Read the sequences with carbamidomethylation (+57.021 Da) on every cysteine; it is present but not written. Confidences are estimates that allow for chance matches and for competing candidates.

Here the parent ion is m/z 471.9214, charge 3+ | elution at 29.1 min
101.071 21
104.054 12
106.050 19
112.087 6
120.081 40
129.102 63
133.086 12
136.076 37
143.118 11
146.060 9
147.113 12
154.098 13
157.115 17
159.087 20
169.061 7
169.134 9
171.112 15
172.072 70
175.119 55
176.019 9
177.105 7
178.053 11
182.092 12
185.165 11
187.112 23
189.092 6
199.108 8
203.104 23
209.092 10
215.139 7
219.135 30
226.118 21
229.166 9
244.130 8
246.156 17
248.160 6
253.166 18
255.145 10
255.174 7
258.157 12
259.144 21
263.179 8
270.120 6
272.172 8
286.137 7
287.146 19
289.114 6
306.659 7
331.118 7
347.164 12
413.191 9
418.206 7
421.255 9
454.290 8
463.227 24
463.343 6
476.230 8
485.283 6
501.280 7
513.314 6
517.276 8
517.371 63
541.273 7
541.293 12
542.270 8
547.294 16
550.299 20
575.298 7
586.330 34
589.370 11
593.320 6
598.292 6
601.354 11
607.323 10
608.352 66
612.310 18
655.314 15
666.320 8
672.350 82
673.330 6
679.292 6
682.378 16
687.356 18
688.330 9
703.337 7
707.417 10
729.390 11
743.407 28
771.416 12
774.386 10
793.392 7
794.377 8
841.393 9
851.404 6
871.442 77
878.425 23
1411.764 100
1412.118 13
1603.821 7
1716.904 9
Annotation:
175.119: y1
421.255: y3
550.299: y4
687.356: y5
774.386: y6
871.442: y7
607.323: y10++
112.087: Imm-R-NH3
120.081: Imm-F
Top candidate: TVKDVPSHEFVR
Match probability: 90%
Mods: none | Theoretical neutral mass: 1412.7412 Da | Error: +0.8 ppm | Bond coverage: 7 of 11 | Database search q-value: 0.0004 | Residues whose order the peaks leave open: T1-V2, K3-V5, F10-V11

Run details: The study examines the role of acylamino acid-releasing enzymes (AARE), proteases acting on oxidized proteins, in plant ageing in the moss Physcomitrella and in Arabidopsis. Proteomics here covers immunoprecipitations of Citrine-tagged PpAARE isoforms from Physcomitrella protonema to identify the tagged protein and its interaction partners, including other AARE isoforms. The sample: organism: Physcomitrella patens. Proteolytic enzyme: trypsin. The instrument used was Q Exactive.